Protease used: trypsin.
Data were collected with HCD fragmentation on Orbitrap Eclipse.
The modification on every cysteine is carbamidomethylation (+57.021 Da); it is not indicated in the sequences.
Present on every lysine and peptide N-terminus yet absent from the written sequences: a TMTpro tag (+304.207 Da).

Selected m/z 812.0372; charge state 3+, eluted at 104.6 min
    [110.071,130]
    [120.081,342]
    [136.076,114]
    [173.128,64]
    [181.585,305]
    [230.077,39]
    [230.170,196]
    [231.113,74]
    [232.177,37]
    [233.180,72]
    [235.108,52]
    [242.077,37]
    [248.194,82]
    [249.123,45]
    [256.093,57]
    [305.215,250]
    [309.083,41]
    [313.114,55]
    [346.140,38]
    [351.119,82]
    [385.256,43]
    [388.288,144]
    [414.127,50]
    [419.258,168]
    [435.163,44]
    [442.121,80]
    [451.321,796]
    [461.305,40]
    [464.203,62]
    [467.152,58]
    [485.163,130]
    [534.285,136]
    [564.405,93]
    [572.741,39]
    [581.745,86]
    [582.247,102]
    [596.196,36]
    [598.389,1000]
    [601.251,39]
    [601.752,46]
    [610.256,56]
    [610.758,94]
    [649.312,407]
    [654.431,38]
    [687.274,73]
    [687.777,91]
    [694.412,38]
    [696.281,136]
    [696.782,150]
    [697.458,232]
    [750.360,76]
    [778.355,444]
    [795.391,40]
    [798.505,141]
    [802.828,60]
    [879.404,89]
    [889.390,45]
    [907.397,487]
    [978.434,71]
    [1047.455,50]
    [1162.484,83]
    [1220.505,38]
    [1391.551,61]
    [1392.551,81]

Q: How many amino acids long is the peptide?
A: Peptide length = 16 residues.

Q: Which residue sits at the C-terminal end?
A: Residue: lysine (K).

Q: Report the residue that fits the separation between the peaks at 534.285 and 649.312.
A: The separation is 115.027, consistent with aspartate (D) at residue mass 115.027.

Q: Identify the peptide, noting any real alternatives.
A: {"NDDEEAS(ph)DGGDFTVFK": "99%"}

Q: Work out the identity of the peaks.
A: 120.08 [immonium F], 230.08 [int DGG], 231.11 [int FT-H2O], 249.12 [int FT], 305.22 [tag ion], 419.26 [b1], 451.32 [y1], 534.29 [b2], 598.39 [y2], 649.31 [b3], 697.46 [y3], 750.36 [a4], 778.36 [b4], 798.51 [y4], 879.40 [a5], 889.39 [b5-H2O], 907.40 [b5], 978.43 [b6], 1047.46 [b7-H3PO4], 1162.48 [b8-H3PO4], 1391.55 [b11-H3PO4], 1392.55 [b11-H3PO4 iso1]

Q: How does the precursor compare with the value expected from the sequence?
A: The computed m/z is 812.0363; the error is therefore +1.1 ppm.